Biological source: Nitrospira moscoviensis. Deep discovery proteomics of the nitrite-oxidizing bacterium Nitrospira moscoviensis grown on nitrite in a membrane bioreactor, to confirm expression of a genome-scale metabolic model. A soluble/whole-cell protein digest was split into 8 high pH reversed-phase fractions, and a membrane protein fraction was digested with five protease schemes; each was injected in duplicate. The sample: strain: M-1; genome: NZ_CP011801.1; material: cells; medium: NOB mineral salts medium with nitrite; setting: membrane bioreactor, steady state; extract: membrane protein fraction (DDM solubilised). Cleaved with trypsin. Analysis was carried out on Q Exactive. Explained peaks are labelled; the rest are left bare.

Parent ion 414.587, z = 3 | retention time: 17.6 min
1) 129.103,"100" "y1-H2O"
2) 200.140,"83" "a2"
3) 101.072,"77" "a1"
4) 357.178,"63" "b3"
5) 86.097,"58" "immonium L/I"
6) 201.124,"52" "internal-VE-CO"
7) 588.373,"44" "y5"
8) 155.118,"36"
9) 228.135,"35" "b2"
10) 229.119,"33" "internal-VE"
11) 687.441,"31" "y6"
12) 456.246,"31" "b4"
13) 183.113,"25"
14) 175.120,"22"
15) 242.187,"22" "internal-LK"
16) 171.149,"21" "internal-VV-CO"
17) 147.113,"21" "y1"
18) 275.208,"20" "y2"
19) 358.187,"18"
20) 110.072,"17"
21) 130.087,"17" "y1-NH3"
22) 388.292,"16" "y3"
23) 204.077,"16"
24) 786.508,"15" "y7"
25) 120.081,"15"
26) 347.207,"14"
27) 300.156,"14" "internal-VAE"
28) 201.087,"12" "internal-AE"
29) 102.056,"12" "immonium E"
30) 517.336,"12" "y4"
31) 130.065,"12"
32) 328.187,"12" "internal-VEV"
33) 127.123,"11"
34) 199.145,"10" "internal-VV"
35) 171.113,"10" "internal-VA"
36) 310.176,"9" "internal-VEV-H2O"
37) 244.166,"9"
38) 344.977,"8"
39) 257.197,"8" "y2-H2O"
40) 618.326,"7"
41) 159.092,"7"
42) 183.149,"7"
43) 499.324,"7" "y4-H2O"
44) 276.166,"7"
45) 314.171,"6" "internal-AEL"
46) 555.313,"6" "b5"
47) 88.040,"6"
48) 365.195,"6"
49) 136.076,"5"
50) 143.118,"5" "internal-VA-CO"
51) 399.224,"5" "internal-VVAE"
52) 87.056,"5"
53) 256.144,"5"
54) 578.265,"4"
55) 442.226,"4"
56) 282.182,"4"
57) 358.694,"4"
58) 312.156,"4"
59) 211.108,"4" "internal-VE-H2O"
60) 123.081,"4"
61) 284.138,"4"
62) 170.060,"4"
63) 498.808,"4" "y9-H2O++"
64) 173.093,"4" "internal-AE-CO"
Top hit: [Carbamidomethyl]-AVEVVVAELKK [0.70]
Neutral mass: 1240.739 Da